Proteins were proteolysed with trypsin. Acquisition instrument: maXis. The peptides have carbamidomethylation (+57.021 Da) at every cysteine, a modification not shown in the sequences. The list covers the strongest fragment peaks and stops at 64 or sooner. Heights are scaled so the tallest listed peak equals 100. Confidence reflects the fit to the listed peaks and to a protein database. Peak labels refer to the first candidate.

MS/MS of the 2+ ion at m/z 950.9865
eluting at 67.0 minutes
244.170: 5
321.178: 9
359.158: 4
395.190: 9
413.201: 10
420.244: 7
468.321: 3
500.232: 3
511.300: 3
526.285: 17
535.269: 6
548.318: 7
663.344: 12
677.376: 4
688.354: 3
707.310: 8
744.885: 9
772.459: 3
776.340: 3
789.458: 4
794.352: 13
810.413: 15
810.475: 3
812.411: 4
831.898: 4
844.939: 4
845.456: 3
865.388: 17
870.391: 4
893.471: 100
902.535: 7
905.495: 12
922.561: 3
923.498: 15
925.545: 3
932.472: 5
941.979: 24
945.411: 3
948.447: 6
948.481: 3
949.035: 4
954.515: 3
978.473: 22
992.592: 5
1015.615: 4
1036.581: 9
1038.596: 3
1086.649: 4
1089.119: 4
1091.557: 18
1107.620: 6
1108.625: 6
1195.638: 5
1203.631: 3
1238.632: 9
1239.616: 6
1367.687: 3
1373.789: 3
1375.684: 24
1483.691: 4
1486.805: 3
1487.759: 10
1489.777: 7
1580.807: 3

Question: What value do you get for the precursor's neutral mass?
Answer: Using (m/z − 1.00728) × 2, the mass is 1899.958 Da.

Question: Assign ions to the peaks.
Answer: 321.18 (y3 +SSK), 420.24 (y4 +V), 535.27 (y5 +D), 794.35 (y8 +SGD), 865.39 (y9 +A), 978.47 (y10 +L), 1091.56 (y11 +L), 1238.63 (y12 +F), 1375.68 (y13 +H), 688.35 (y13++), 744.89 (y14++ +L), 844.94 (y16++ +SI), 893.47 (y17++ +P), 413.20 (b4), 526.29 (b5 +L), 663.34 (b6 +H), 810.41 (b7 +F), 923.50 (b8 +L), 1036.58 (b9 +L), 1107.62 (b10 +A), 1580.81 (b15), 776.34 (y8-H2O), 395.19 (b4-H2O), 905.50 (b8-H2O), 941.98 (precursor-H2O++), 511.30 (ILHF internal), 548.32 (PSILH internal), 1108.63 (b10 iso1)

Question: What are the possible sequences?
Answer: DPSILHFLLASGDDVSSK
Posterior probability: 0.99

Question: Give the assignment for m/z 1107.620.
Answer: Peak m/z 1107.620 -> b10: the first 10 residues (DPSILHFLLA), charge 1+.

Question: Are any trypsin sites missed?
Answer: No, none.